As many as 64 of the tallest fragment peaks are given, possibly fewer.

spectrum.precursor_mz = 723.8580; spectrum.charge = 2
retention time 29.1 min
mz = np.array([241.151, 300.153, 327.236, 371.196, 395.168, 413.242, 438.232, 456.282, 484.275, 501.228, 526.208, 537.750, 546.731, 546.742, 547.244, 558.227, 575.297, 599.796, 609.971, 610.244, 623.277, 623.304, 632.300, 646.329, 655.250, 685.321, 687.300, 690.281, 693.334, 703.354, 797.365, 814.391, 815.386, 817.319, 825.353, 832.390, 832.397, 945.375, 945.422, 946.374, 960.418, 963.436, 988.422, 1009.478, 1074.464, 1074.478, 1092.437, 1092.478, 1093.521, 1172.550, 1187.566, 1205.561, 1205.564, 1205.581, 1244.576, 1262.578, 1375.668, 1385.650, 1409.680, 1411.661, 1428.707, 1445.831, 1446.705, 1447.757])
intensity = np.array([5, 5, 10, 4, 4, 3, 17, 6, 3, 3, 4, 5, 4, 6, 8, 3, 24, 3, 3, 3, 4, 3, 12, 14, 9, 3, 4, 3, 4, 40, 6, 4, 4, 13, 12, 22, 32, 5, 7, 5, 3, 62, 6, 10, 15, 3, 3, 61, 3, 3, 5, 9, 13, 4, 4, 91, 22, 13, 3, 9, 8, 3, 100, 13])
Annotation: 438.232 y_3+ +YQK | 575.297 y_4+ +H | 646.329 y_5+ +A | 703.354 y_6+ +G | 832.397 y_7+ +E | 963.436 y_8+ +M | 1092.478 y_9+ +E | 546.742 y_9++ | 1205.561 y_10+ +L | 1262.578 y_11+ +G | 1375.668 y_12+ +I | 484.275 b_5+ | 1009.478 b_10+ | 1172.550 b_11+ +Y | 814.391 y_7-H2O+ | 945.422 y_8-H2O+ | 1074.464 y_9-H2O+ | 1187.566 y_10-H2O+ | 1244.576 y_11-H2O+ | 623.277 y_11-NH3++ | 456.282 a_5+ | 1446.705 precursor+ | 300.153 int. GLE | 395.168 int. EGAH | 413.242 int. IGLE | 547.244 y_9++ isotope
Putative peptide: AIGLEMEGAHYQK
How sure: 99%
Chemical formula: C63H99N17O20S
Share of listed intensity explained: 70%
Neutral mass: 1445.701 Da

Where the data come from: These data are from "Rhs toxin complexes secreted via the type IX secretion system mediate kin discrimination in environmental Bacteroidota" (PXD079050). The biological source of the sample is Chryseobacterium nematophagum. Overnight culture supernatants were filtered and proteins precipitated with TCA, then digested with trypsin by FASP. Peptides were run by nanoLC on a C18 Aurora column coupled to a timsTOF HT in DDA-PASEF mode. Sample details: material: culture supernatant (secreted proteins); time: overnight culture; extract: TCA precipitation. Proteins were subjected to digestion with trypsin. MS used: timsTOF HT.